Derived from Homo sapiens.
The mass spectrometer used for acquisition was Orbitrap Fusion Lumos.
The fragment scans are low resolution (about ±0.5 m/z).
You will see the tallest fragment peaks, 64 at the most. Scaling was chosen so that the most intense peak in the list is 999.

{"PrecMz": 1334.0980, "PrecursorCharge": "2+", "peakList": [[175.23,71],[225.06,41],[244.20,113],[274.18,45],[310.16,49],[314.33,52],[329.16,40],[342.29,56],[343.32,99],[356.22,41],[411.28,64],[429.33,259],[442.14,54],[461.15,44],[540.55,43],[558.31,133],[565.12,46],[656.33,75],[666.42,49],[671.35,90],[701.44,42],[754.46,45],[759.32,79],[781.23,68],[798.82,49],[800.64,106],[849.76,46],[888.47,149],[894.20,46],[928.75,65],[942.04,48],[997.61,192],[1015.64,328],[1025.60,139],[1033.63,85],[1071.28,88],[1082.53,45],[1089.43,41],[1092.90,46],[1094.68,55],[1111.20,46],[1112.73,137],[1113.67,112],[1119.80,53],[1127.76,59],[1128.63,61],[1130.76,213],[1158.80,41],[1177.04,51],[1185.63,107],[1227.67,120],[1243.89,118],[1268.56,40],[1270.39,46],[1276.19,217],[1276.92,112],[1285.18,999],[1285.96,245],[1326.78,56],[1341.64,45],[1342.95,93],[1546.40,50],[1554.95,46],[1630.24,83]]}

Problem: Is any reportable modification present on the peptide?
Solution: Yes; phosphorylation on S22.

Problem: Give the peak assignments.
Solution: 175.23 y1, 342.29 y2, 656.33 y5, 1341.64 y11, 1270.39 y22++, 314.33 b3, 429.33 b4, 558.31 b5, 759.32 b7, 888.47 b8, 1025.60 b9, 1112.73 b10, 1227.67 b11, 1326.78 b12, 1554.95 b14, 244.20 y2-H3PO4, 343.32 y3-H3PO4, 800.64 y7-H3PO4, 928.75 y8-H3PO4, 1015.64 y9-H3PO4, 1130.76 y10-H3PO4, 1243.89 y11-H3PO4, 1342.95 y12-H3PO4, 1071.28 y19-H3PO4++, 1128.63 y20-H3PO4++, 1185.63 y21-H3PO4++, 411.28 b4-H2O, 540.55 b5-H2O, 1094.68 b10-H2O, 997.61 a9, 671.35 y11++ or y6-H3PO4, 1285.18 parent-H3PO4++

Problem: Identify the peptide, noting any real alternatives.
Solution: KANDESNEHSDVIDSQELSKVS(ph)R
ID confidence: high, 95%
Lower-ranked matches: KANDESNEHSDVIDSQELS(ph)KVSR (very low, 5%)
Positional isomers that this scan does not fully resolve.